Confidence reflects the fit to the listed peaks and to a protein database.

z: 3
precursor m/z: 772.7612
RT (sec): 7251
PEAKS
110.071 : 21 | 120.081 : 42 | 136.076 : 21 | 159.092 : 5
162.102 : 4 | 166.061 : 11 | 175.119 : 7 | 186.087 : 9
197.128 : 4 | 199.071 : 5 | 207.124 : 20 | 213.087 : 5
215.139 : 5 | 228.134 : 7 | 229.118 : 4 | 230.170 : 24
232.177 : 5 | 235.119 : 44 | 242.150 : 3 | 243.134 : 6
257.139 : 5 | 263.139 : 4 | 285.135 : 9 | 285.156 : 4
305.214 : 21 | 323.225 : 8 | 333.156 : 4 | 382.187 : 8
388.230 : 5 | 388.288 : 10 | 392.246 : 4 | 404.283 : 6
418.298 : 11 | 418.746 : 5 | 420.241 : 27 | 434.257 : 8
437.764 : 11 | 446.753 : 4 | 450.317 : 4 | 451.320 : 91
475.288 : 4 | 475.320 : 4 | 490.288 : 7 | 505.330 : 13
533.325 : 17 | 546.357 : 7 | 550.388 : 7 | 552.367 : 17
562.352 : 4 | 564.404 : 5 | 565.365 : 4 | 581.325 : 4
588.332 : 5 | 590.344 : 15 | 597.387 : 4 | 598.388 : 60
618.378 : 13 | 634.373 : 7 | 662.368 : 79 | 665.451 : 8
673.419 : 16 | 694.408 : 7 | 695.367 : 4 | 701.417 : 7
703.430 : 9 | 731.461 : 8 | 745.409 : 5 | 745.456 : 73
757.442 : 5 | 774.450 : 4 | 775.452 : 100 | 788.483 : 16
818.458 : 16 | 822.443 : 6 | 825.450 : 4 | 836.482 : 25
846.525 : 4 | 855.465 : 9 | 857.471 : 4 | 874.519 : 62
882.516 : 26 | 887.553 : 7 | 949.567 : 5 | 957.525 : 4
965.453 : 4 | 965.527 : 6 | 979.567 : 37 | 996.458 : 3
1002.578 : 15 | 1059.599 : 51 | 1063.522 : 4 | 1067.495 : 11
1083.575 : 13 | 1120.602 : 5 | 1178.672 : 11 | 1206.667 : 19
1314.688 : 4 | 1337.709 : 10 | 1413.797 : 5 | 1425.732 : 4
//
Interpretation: (+304.21)-DLELVQGFMPHFFK(+304.21) - 0.99
Mods: a TMTpro tag on the N-terminus and a TMTpro tag on K14; Calculated monoisotopic mass: 2315.2633 Da; Mass error: -0.7 ppm; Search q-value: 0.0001; Protein match: Plasminogen activator inhibitor 1 (Serpine1, P22777); Residues: 125-138; Observed mass: 2315.262 Da
Fragment ions:
y_1 +K(+304.21)	451.32
y_2 +F	598.39
y_3 +F	745.46
y_4 +H	882.52
y_5 +P	979.57
y_5(2+)	490.29
y_8 +GFM	1314.69
b_1 +(+304.21)-D	420.24
b_2 +L	533.33
b_3 +E	662.37
b_4 +L	775.45
b_5 +V	874.52
b_6 +Q	1002.58
b_7 +G	1059.60
b_8 +F	1206.67
b_9 +M	1337.71
y_9-17	1425.73
b_4-18	757.44
a_1	392.25
a_2	505.33
a_3	634.37
a_5	846.53
a_8	1178.67
internal-QG	186.09
internal-PH-28	207.12
internal-LE-28	215.14
internal-VQ	228.13
internal-PH	235.12
internal-LE	243.13
internal-HF-28	257.14
internal-HF	285.14
internal-VQG	285.16
internal-QGF	333.16
internal-PHF	382.19
imm(H)	110.07
imm(F)	120.08
whole tag	305.21

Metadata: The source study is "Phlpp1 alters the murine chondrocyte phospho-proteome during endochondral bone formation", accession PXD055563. Derived from Mus musculus. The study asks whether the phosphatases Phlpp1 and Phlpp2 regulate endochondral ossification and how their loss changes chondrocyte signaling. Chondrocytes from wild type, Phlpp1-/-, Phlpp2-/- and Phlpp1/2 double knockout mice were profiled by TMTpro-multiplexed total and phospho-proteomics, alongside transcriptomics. The sample: material: chondrocytes; extract: total protein (unenriched); fraction: 07. Protease for the digest: trypsin. The mass spectrometer used for acquisition was Orbitrap Fusion Lumos.